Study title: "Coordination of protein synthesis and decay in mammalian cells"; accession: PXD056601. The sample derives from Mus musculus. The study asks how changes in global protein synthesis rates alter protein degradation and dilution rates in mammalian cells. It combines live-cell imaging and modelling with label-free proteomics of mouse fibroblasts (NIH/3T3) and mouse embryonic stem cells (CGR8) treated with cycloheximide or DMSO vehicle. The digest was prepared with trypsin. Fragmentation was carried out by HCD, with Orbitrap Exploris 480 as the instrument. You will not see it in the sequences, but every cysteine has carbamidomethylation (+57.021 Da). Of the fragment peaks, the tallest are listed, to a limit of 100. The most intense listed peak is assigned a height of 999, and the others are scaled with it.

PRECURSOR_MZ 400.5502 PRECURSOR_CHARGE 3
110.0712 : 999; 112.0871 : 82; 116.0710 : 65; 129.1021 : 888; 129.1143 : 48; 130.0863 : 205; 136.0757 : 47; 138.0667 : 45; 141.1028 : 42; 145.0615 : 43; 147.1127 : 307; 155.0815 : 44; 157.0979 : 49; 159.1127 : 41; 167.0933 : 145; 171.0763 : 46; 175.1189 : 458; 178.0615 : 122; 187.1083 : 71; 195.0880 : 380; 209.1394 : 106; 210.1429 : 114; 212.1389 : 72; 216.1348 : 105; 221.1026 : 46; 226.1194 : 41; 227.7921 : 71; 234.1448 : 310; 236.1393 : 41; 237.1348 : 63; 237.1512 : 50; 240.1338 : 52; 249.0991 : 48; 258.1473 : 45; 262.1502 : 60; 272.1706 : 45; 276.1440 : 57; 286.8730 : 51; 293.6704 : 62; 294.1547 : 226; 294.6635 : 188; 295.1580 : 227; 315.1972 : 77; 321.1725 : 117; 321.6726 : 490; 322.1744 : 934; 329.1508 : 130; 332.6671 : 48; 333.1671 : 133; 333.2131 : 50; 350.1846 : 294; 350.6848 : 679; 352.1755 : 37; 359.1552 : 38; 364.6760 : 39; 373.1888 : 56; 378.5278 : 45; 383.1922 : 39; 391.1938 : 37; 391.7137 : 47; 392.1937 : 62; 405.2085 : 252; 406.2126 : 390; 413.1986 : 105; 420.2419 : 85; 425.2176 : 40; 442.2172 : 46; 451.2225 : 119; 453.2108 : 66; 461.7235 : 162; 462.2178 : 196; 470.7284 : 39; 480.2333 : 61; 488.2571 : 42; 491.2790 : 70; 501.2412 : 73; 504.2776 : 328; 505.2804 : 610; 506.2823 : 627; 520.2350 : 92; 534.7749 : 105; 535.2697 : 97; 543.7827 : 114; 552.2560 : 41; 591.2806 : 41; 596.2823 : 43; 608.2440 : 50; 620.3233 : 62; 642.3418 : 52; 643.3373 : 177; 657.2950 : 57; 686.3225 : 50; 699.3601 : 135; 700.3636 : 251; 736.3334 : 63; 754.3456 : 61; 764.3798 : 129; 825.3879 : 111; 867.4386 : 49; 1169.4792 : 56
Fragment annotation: 110.07 = imm(H); 129.10 = y1-H2O; 234.14 = y2; 147.11 = y1; 130.09 = y1-NH3; 764.38 = y8; 451.22 = y9^2+; 543.78 = y11^2+; 216.13 = y2-H2O; 534.77 = y11-H2O^2+; 535.27 = y11-NH3^2+; 420.24 = y4; 315.20 = y3-H2O; 491.28 = y5; 620.32 = y6; 333.21 = y3; 867.44 = b9; 442.22 = y9-H2O^2+; 141.10 = b3-H2O^2+; 425.22 = b9-H2O^2+; 470.73 = y10-H2O^2+
Ranked matches:
  LKGHGSEASVSK - almost certain, 99%
Mods: none | Share of listed intensity explained: 27% | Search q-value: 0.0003 | Stretches of unproven order: K2-G3, G5-S6